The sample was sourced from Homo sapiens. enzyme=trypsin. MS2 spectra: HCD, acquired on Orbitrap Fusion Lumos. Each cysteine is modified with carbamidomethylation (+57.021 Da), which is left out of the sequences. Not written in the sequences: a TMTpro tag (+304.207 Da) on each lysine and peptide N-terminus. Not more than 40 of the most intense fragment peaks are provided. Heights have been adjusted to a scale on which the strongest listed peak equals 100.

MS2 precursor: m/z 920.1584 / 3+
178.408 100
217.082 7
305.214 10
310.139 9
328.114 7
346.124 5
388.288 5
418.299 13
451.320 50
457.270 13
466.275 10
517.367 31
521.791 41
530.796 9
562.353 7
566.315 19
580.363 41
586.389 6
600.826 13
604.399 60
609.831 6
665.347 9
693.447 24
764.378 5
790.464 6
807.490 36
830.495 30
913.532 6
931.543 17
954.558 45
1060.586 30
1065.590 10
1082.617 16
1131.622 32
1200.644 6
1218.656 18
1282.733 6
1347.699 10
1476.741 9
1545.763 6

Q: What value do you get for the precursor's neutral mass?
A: 2757.453 Da, i.e. (m/z − 1.00728) × 3.

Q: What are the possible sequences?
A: LVSPETEASEESLQFNLEK (prob. 0.99)

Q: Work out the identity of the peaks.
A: 604.399 = b(3); 451.320 = y(1); 954.558 = y(5); 580.363 = y(2); 807.490 = y(4); 1131.622 = b(8); 517.367 = b(2); 830.495 = b(5); 1060.586 = b(7); 693.447 = y(3); 1218.656 = b(9); 931.543 = b(6); 1082.617 = y(6); 418.299 = b(1); 1065.590 = y(6)-NH3; 305.214 = tag ion; 1347.699 = b(10); 1476.741 = b(11); 217.082 = int(SE); 562.353 = y(2)-H2O; 328.114 = int(SEE-H2O); 790.464 = y(4)-NH3; 1545.763 = b(12)-H2O; 586.389 = b(3)-H2O; 913.532 = b(6)-H2O; 1282.733 = y(8); 1200.644 = b(9)-H2O; 346.124 = int(SEE)

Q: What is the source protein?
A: TP53-binding protein 1 (TP53BP1, Q12888), residues 991 to 1009.